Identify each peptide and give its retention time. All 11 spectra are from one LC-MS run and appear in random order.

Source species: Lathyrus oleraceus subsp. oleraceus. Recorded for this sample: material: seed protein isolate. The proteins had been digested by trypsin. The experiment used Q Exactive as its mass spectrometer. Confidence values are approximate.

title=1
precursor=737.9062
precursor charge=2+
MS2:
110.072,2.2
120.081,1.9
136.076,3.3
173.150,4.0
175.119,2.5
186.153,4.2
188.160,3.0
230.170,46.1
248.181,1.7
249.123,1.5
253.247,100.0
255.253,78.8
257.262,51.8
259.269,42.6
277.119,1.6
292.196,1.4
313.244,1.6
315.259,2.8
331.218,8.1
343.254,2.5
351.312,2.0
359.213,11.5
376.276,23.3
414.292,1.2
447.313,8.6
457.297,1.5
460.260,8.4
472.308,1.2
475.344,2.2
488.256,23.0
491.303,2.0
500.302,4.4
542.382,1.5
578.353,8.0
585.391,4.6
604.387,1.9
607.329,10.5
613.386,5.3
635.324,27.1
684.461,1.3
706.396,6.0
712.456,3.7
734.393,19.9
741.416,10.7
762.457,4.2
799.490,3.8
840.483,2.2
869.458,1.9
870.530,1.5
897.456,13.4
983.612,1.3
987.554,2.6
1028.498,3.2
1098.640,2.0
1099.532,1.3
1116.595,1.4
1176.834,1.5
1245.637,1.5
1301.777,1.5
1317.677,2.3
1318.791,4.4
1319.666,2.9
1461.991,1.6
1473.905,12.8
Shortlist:
1. [+229.1629]-EEFVYMAK[+229.1629] | 99%
Fragment matches: 230.170 -> whole tag, 635.324 -> b3, 376.276 -> y1, 488.256 -> b2, 734.393 -> b4, 897.456 -> b5, 359.213 -> b1, 741.416 -> y4, 607.329 -> a3, 447.313 -> y2, 460.260 -> a2, 331.218 -> a1, 578.353 -> y3, 706.396 -> a4, 136.076 -> Y immonium, 1028.498 -> b6, 987.554 -> y6, 840.483 -> y5, 869.458 -> a5, 120.081 -> F immonium, 1116.595 -> y7, 1099.532 -> b7
Eluted at 55.1 min

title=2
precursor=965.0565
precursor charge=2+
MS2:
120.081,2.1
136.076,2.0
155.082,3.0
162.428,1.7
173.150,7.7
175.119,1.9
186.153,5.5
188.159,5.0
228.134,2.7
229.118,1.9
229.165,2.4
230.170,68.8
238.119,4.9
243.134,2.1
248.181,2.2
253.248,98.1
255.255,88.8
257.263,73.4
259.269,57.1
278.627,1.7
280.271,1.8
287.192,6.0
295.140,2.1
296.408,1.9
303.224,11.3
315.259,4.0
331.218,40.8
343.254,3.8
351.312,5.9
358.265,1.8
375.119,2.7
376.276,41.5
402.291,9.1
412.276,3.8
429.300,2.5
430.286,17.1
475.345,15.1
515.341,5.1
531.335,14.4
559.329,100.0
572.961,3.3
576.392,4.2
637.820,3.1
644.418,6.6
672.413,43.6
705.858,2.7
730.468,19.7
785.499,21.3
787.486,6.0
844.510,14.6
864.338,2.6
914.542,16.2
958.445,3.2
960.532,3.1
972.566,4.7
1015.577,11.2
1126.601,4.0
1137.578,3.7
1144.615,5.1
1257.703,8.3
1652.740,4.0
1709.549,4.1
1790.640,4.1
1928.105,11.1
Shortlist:
1. [+229.1629]-TVEILEGNGGPGTVK[+229.1629] | 99%
Fragment matches: 559.329 -> b3, 230.170 -> whole tag, 672.413 -> b4, 376.276 -> y1, 331.218 -> b1, 785.499 -> b5, 730.468 -> y5, 430.286 -> b2, 914.542 -> b6, 475.345 -> y2, 844.510 -> y7, 531.335 -> a3, 303.224 -> a1, 1015.577 -> y9, 402.291 -> a2, 1257.703 -> y11, 644.418 -> a4, 787.486 -> y6, 1144.615 -> y10, 576.392 -> y3, 1126.601 -> y10-H2O, 412.276 -> b2-H2O, 155.082 -> int. GP, 243.134 -> int. EI, 229.118 -> int. VE, 358.265 -> y1-H2O
Eluted at 54.9 min

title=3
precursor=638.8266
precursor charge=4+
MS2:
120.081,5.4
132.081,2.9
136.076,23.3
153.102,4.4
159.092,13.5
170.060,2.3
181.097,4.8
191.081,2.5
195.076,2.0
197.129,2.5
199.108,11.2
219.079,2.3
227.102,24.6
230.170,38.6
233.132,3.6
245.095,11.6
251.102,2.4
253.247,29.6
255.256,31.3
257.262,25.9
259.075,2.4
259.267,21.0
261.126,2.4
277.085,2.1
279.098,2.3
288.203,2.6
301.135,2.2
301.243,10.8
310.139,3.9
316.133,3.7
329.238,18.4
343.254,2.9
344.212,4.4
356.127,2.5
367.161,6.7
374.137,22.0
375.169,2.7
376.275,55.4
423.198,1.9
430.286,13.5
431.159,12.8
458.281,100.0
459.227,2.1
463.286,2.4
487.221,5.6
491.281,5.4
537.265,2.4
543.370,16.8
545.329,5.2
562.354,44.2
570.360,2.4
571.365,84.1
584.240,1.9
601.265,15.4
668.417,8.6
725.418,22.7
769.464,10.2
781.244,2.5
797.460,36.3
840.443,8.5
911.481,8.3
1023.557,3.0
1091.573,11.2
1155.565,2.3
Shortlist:
1. [+229.1629]-VEIPEPEM[+15.9949]INPM[+15.9949]ADYWK[+229.1629] | 99%
Fragment matches: 458.281 -> b2, 571.365 -> b3, 376.275 -> y1, 562.354 -> y2, 230.170 -> whole tag, 797.460 -> b5, 227.102 -> int. PE, 136.076 -> Y immonium, 725.418 -> y3, 374.137 -> int. PEM[+15.9949], 329.238 -> b1, 543.370 -> a3, 601.265 -> int. PEM[+15.9949]IN, 430.286 -> a2, 159.092 -> W immonium, 431.159 -> int. PM[+15.9949]AD, 245.095 -> int. PM[+15.9949], 1091.573 -> y7-CH4SO, 199.108 -> int. PE-CO, 301.243 -> a1, 769.464 -> a5, 668.417 -> b4, 840.443 -> y4, 911.481 -> y5, 487.221 -> int. PEM[+15.9949]I, 545.329 -> y2-NH3, 316.133 -> int. PM[+15.9949]A, 233.132 -> int. M[+15.9949]I-CO, 1023.557 -> b7, 375.169 -> int. M[+15.9949]IN, 356.127 -> int. PEM[+15.9949]-H2O, 259.075 -> int. EM[+15.9949]-H2O, 251.102 -> int. DY-CO, 261.126 -> int. M[+15.9949]I, 1155.565 -> y7, 279.098 -> int. DY, 219.079 -> int. M[+15.9949]A, 277.085 -> int. EM[+15.9949]
Eluted at 72.4 min

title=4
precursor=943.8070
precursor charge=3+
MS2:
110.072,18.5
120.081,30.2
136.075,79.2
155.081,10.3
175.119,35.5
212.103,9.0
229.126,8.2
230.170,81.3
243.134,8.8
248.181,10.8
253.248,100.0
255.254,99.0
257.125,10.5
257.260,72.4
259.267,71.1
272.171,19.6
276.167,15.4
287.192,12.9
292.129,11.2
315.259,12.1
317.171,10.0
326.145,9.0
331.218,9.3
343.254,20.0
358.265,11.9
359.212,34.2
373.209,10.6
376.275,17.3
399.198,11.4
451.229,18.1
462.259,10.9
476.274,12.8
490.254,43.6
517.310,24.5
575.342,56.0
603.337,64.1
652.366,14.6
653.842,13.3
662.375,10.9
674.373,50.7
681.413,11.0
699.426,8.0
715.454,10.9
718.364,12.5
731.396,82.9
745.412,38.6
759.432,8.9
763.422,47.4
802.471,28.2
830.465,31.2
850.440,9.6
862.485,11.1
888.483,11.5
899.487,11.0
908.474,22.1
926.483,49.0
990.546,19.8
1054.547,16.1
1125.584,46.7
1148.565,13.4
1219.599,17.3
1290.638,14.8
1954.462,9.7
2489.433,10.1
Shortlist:
1. [+229.1629]-M[+15.9949]VVSTYQAASGAGAAAMEELELQTR | 99%
Fragment matches: 230.170 -> whole tag, 136.075 -> Y immonium, 575.342 -> b3, 926.483 -> b6, 763.422 -> b5, 1125.584 -> b8, 745.412 -> b5-H2O, 175.119 -> y1, 517.310 -> y4, 908.474 -> b6-H2O, 990.546 -> b7-CH4SO, 1219.599 -> y10, 1054.547 -> b7, 276.167 -> y2, 1290.638 -> y11, 1148.565 -> y9, 476.274 -> b2, 888.483 -> y7, 862.485 -> b6-CH4SO, 662.375 -> b4, 257.125 -> int. GAGA, 759.432 -> y6, 699.426 -> b5-CH4SO
Eluted at 71.3 min

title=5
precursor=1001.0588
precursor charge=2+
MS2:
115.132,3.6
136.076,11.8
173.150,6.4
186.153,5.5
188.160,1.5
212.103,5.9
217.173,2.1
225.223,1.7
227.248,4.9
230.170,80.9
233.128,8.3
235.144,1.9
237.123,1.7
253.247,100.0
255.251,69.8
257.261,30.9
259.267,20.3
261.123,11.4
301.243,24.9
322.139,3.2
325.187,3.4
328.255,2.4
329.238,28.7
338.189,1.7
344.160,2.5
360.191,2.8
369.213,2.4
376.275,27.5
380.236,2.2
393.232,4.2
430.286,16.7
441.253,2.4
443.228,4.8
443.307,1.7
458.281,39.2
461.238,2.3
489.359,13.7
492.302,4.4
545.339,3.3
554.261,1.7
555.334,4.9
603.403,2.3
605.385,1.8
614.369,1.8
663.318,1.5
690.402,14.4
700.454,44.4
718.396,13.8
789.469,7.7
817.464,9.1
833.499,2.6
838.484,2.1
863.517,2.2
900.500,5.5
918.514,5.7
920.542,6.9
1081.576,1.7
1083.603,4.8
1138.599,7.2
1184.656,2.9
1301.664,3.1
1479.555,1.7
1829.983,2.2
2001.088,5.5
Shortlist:
1. [+229.1629]-VEPYVTYGYPNLK[+229.1629] | 99%
Fragment matches: 230.170 -> whole tag, 700.454 -> y4, 458.281 -> b2, 329.238 -> b1, 376.275 -> y1, 301.243 -> a1, 430.286 -> a2, 690.402 -> a4, 718.396 -> b4, 489.359 -> y2, 136.076 -> Y immonium, 817.464 -> b5, 789.469 -> a5, 1138.599 -> b8, 920.542 -> y6, 918.514 -> b6, 900.500 -> b6-H2O, 555.334 -> b3, 1083.603 -> y7, 325.187 -> int. PNL, 322.139 -> int. TYG, 1301.664 -> b9, 1184.656 -> y8, 360.191 -> int. PYV, 603.403 -> y3, 461.238 -> int. PYVT, 863.517 -> y5, 1081.576 -> b7
Eluted at 63.1 min

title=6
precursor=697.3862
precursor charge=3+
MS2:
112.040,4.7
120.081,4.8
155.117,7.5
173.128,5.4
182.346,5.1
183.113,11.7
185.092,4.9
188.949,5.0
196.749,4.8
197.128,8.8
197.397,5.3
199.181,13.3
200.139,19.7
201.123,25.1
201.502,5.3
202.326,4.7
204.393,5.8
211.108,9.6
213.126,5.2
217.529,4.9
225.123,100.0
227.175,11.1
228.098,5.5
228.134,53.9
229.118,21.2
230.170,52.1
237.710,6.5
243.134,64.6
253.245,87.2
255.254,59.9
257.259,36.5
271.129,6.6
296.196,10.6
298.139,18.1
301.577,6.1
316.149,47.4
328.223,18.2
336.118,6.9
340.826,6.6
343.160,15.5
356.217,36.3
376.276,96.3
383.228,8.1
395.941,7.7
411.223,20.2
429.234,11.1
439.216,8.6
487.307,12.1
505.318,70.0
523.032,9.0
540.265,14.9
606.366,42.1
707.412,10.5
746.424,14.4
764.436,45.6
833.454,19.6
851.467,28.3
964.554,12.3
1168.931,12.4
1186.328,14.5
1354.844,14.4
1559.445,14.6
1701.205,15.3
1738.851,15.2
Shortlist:
1. [+42.0106]-SLLSDLINLDLSGTTEK[+229.1629] | 99%
Fragment matches: 225.123 -> b2-H2O, 376.276 -> y1, 505.318 -> y2, 243.134 -> b2, 228.134 -> int. IN, 230.170 -> whole tag, 316.149 -> int. LSD, 764.436 -> y5, 606.366 -> y3, 356.217 -> b3, 851.467 -> y6, 201.123 -> int. LS, 229.118 -> int. DL, 200.139 -> int. IN-CO, 833.454 -> y6-H2O, 328.223 -> a3, 298.139 -> int. LSD-H2O, 343.160 -> int. NLD, 540.265 -> b5-H2O, 746.424 -> y5-H2O, 199.181 -> int. LL-CO, 964.554 -> y7, 487.307 -> y2-H2O, 183.113 -> int. LS-H2O, 227.175 -> int. LL, 429.234 -> int. LLSD, 707.412 -> y4, 173.128 -> int. LS-CO
Eluted at 108.4 min

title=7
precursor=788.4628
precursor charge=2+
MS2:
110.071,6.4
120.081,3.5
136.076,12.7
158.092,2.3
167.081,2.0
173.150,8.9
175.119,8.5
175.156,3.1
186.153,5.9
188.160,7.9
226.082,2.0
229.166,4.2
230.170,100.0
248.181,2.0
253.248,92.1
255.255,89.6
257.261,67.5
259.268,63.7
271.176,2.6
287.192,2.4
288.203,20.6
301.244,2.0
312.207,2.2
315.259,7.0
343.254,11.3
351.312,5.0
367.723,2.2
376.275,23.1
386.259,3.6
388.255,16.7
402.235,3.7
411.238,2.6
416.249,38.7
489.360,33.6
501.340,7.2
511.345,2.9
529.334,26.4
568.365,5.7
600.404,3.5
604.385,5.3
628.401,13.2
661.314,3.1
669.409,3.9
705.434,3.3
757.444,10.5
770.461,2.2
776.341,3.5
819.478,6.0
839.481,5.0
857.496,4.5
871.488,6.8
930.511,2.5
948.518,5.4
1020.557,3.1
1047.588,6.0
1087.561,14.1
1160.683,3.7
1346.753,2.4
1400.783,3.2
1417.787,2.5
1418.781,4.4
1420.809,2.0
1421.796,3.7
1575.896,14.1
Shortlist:
1. [+229.1629]-WLVENTDIK[+229.1629] | 99%
Fragment matches: 230.170 -> whole tag, 416.249 -> b1, 489.360 -> y2, 529.334 -> b2, 376.275 -> y1, 388.255 -> a1, 1087.561 -> b7, 628.401 -> b3, 757.444 -> b4, 501.340 -> a2, 871.488 -> b5, 1047.588 -> y7, 819.478 -> y5, 948.518 -> y6, 604.385 -> y3, 600.404 -> a3, 705.434 -> y4, 930.511 -> y6-H2O
Another precursor seems to contribute: [+229.1629]-IPAGTTSYLVNQDDEEDLR [z=3] - 175.119 -> y1, 288.203 -> y2, 511.345 -> b3, 568.365 -> b4, 661.314 -> y5, 669.409 -> b5, 770.461 -> b6, 776.341 -> y6, 857.496 -> b7, 1020.557 -> b8, 1346.753 -> b11
Eluted at 60.6 min

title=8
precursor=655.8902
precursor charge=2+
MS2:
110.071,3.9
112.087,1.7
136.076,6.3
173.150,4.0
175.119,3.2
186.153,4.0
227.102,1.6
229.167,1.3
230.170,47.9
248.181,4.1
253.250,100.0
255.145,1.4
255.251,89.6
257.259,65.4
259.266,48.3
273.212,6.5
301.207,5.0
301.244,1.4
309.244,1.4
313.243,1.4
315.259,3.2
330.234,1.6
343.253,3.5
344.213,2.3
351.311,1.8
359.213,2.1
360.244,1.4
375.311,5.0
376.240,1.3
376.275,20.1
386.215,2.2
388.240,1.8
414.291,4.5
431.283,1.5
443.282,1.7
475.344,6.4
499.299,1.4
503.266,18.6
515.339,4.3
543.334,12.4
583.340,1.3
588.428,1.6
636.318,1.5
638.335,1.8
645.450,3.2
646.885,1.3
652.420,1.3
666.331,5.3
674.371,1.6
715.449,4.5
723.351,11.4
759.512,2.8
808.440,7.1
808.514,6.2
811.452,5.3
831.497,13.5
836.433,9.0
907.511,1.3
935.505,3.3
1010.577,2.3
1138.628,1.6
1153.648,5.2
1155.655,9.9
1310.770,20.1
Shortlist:
1. [+229.1629]-ASDYGLVK[+229.1629] | 99%
Fragment matches: 230.170 -> whole tag, 376.275 -> y1, 1310.770 -> p, 503.266 -> b3, 723.351 -> b5, 836.433 -> b6, 808.440 -> a6, 273.212 -> a1, 475.344 -> y2, 136.076 -> Y immonium, 808.514 -> y5, 666.331 -> b4, 301.207 -> b1, 935.505 -> b7, 645.450 -> y4, 1010.577 -> y7, 388.240 -> b2, 638.335 -> a4, 588.428 -> y3, 360.244 -> a2, 646.885 -> p-H2O^2+, 907.511 -> a7
Eluted at 44.4 min

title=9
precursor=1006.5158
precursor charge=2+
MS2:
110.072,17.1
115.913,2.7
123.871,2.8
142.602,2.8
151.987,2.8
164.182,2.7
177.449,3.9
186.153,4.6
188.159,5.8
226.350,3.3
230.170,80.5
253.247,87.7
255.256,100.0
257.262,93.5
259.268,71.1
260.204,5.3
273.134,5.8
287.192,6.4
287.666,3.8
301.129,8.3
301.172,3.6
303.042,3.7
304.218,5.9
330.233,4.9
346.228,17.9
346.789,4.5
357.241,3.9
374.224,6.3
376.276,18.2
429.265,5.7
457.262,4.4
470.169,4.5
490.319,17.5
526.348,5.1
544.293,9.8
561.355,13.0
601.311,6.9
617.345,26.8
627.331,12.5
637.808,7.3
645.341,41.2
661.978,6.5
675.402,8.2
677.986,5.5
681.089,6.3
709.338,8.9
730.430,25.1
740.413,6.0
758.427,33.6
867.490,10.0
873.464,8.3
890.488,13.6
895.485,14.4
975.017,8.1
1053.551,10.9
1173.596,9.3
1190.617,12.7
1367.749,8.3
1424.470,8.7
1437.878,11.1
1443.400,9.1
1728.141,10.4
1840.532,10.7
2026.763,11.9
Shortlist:
1. [+229.1629]-GSM[+15.9949]STIHYNTNANK[+229.1629] | 99%
Fragment matches: 230.170 -> whole tag, 645.341 -> b5-CH4SO, 758.427 -> b6-CH4SO, 376.276 -> y1, 346.228 -> a2, 490.319 -> y2, 110.072 -> H immonium, 895.485 -> b7-CH4SO, 890.488 -> y6, 561.355 -> y3, 1190.617 -> y8, 1053.551 -> y7, 544.293 -> b4-CH4SO, 709.338 -> b5, 873.464 -> y6-NH3, 675.402 -> y4, 287.192 -> b1, 374.224 -> b2, 457.262 -> b3-CH4SO
Eluted at 27.5 min

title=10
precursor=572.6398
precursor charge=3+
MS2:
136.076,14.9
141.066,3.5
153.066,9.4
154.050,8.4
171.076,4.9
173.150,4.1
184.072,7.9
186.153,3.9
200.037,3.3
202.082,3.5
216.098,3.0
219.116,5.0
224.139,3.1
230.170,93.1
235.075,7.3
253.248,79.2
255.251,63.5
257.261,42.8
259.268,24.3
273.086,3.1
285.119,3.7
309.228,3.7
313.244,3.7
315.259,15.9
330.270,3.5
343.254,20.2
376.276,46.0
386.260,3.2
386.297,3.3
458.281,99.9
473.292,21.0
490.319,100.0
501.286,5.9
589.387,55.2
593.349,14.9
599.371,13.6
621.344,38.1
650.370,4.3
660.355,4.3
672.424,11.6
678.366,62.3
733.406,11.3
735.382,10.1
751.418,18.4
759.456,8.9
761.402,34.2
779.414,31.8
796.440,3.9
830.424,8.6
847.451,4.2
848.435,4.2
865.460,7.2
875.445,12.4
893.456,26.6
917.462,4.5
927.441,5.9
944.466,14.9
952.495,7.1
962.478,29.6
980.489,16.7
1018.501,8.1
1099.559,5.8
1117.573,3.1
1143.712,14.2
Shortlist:
1. [+229.1629]-IDYGTNSM[+15.9949]VNK[+229.1629] | 99%
Fragment matches: 490.319 -> y2, 458.281 -> b2, 230.170 -> whole tag, 678.366 -> b4, 589.387 -> y3, 376.276 -> y1, 621.344 -> b3, 761.402 -> b5-H2O, 779.414 -> b5, 962.478 -> b7-H2O, 893.456 -> b6, 473.292 -> y2-NH3, 343.254 -> b1, 751.418 -> a5, 980.489 -> b7, 315.259 -> a1, 136.076 -> Y immonium, 593.349 -> a3, 875.445 -> b6-H2O, 672.424 -> y4-CH4SO, 759.456 -> y5-CH4SO, 184.072 -> int. NS-H2O, 235.075 -> int. SM[+15.9949], 865.460 -> a6, 952.495 -> a7, 660.355 -> b4-H2O, 650.370 -> a4, 202.082 -> int. NS, 216.098 -> int. TN
Eluted at 41.4 min

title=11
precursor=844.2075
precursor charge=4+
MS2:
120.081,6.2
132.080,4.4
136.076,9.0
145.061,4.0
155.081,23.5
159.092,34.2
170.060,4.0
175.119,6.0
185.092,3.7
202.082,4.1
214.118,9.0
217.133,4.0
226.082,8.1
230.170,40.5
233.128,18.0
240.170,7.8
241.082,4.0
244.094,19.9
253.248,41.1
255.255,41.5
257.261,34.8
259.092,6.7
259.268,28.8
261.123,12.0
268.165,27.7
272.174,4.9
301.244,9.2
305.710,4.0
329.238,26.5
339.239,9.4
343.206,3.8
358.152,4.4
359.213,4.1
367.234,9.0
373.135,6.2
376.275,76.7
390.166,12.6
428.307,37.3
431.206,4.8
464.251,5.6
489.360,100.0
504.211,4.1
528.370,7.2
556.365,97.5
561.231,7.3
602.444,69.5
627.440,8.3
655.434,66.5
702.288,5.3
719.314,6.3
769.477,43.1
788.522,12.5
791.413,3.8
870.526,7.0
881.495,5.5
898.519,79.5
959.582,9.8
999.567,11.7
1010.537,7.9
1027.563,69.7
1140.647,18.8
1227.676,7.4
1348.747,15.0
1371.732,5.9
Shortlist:
1. [+229.1629]-VVQVNEELSGSPGLVNSSPYENGWIIK[+229.1629] | 99%
Fragment matches: 489.360 -> y2, 556.365 -> b3, 898.519 -> b6, 376.275 -> y1, 1027.563 -> b7, 602.444 -> y3, 655.434 -> b4, 769.477 -> b5, 230.170 -> whole tag, 428.307 -> b2, 159.092 -> W immonium, 268.165 -> int. PGL, 329.238 -> b1, 155.081 -> int. PG, 244.094 -> int. NE, 1140.647 -> b8, 233.128 -> int. PY-CO, 1348.747 -> y9, 390.166 -> int. PYE, 788.522 -> y4, 261.123 -> int. PY, 999.567 -> a7, 959.582 -> y6, 301.244 -> a1, 136.076 -> Y immonium, 214.118 -> int. VN, 367.234 -> int. PGLV, 627.440 -> a4, 226.082 -> int. NE-H2O, 1010.537 -> b7-NH3, 1227.676 -> b9, 561.231 -> int. PYENG, 528.370 -> a3, 870.526 -> a6, 259.092 -> int. EE, 373.135 -> int. NEE, 1371.732 -> b11, 881.495 -> b6-NH3, 358.152 -> int. NGW, 504.211 -> int. PYEN, 202.082 -> int. NS, 241.082 -> int. EE-H2O, 145.061 -> int. SG, 185.092 -> int. SP
Eluted at 80.7 min